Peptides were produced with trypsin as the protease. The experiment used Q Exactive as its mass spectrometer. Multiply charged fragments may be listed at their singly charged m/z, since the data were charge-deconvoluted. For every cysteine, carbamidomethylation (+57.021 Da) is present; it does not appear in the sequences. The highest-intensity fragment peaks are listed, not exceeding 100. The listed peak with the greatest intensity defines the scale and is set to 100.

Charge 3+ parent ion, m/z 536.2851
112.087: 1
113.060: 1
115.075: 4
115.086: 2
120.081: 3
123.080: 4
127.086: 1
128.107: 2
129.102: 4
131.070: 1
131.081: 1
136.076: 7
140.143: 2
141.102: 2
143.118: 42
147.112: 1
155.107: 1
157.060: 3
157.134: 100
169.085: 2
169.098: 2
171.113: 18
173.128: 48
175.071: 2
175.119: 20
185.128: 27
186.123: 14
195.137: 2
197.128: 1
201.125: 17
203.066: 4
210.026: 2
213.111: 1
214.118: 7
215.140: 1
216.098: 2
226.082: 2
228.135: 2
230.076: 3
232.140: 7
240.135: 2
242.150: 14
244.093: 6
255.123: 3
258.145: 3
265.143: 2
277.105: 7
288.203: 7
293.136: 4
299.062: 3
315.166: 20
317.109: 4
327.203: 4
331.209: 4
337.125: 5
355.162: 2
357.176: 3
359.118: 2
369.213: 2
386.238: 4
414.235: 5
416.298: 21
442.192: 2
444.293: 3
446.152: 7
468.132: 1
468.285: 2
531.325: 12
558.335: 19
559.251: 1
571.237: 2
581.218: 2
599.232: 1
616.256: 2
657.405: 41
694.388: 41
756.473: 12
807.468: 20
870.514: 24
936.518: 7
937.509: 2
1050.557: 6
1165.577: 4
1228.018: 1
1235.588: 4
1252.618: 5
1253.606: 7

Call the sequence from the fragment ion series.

For precursor m/z 536.2851 and charge 3+: neutral mass 1605.833 Da.

y ladder (C-terminus first), start = water + proton (19.018):
y1 175.119: +156.101 = R
y2 288.203: +113.084 = L/I
y3 416.298: +128.095 = K
y4 531.325: +115.027 = D
y5 694.388: +163.063 = Y
y6 807.468: +113.080 = L/I
y7 936.518: +129.050 = E
y8 1050.557: +114.039 = N
y9 1165.577: +115.020 = D
y10 1252.618: +87.041 = S
From the end of the y ladder to the whole peptide (MH+): 354.22 = residues left unassigned

The b series is read from the N-terminus and starts from a proton (1.007):
b2 185.128: +184.121 = a gap consistent with A + L/I
b3 242.150: +57.022 = G

Given the precursor mass, the b ion at 242.150 and the y ion at 1252.618 break bonds that are 113.08 apart: L/I

Combined: (184.121 Da)GLSDNELYDKLR. These steps give only the mass of each gap. L is written for L/I.

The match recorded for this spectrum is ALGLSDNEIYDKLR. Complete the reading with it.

- AL: calculated 184.121, observed 184.121
Peptide mass: 1605.836 Da (calculated).

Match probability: 0.99
Fragment assignments: 112.09: immonium R-NH3; 136.08: immonium Y; 143.12: internal LG-CO; 157.13: a(2); 171.11: internal LG; 173.13: internal LS-CO; 175.07: internal SD-CO; 175.12: y(1); 185.13: b(2); 201.13: internal LS; 203.07: internal SD; 216.10: internal NE-CO; 226.08: internal NE-H2O; 230.08: internal DN; 240.14: internal GLS-H2O; 242.15: b(3); 244.09: internal NE; 258.15: internal GLS; 288.20: y(2); 317.11: internal SDN; 357.18: internal NEI; 359.12: internal DNE; 416.30: y(3); 446.15: internal SDNE; 531.33: y(4); 694.39: y(5); 807.47: y(6); 936.52: y(7); 1050.56: y(8); 1165.58: y(9); 1235.59: y(10)-NH3; 1252.62: y(10)